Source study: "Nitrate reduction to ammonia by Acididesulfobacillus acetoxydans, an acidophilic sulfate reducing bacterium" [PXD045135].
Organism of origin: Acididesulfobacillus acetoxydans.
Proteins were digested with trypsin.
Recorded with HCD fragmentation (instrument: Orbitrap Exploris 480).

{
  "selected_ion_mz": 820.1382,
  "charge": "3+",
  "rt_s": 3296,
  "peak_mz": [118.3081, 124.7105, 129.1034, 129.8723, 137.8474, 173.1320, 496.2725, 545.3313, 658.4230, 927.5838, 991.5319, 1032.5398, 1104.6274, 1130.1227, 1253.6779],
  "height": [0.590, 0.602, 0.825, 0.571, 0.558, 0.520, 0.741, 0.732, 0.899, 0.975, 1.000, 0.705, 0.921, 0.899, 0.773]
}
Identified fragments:
  545.3313 y5
  658.4230 y6 +L
  927.5838 y9 +GLV
  991.5319 b9
  496.2725 b9++
  1104.6274 b10 +I
  129.1034 y1-H2O
  173.1320 a2
Possible sequences:
- LSPDRPVPEIAQDLGLVLGDILK (0.60)
Neutral mass: 2457.393 Da